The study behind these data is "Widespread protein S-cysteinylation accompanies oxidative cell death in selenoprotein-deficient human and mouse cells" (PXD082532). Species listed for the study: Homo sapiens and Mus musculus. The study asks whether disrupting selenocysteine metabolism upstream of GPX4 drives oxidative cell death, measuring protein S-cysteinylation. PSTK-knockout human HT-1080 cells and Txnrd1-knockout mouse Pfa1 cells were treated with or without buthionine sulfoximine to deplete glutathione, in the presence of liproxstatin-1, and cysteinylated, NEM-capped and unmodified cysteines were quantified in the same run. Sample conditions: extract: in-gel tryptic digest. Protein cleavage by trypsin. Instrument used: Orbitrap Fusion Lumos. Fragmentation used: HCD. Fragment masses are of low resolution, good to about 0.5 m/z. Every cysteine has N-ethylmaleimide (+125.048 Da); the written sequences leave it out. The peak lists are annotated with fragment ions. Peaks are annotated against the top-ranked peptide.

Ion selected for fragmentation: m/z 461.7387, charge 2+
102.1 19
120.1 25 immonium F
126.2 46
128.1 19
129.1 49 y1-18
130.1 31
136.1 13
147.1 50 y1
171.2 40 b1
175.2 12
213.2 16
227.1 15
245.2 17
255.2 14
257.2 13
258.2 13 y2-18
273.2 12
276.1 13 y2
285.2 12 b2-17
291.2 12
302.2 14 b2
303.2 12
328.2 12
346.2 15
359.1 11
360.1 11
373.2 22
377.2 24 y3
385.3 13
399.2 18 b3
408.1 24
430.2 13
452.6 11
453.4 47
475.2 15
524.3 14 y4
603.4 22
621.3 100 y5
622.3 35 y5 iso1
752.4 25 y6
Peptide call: [Acetyl]-KMPFTEK
Posterior probability: 90%
Also possible: none found
PTMs: acetylation on the N-terminus
Elemental formula: C42H67N9O12S
Calculated mass: 921.4630 Da
Bonds covered: 6 of 6
Source protein: X-ray repair cross-complementing protein 6 (XRCC6, P12956)
Position in protein: 445-451
Precursor neutral mass: 921.463 Da